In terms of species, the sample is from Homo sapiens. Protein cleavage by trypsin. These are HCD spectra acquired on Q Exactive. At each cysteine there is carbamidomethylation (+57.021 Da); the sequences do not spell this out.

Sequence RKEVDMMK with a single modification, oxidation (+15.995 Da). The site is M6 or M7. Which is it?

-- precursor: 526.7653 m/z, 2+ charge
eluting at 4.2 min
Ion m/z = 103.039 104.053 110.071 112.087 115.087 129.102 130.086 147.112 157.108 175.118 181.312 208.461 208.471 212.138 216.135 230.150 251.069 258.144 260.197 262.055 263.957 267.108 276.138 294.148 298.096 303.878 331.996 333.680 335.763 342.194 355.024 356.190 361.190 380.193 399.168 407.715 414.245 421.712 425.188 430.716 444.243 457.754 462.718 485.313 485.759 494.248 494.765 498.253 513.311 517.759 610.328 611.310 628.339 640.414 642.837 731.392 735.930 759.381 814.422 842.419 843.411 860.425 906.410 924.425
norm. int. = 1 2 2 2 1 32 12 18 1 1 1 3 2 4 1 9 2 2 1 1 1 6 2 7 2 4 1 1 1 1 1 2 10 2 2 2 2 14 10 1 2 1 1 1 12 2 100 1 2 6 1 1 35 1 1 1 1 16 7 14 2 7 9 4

The site that agrees with y2 at 294.148, b6 2+ at 380.193 and b6 at 759.381 is M7 and not M6. The modification is placed on M7, which gives RKEVDMM[Oxidation]K.

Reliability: 99%
Assignments:
494.765  precursor-CH4SO 2+
628.339  b5
129.102  y1-H2O
147.112  y1
759.381  b6
842.419  b7-CH4SO
130.086  y1-NH3
361.190  y3-CH4SO
425.188  y3
230.150  y2-CH4SO
906.410  b7
294.148  y2
517.759  precursor-H2O 2+
414.245  b3
104.053  immonium M
276.138  y2-H2O
112.087  immonium R-NH3
513.311  b4
380.193  b6 2+
611.310  b5-NH3
610.328  b5-H2O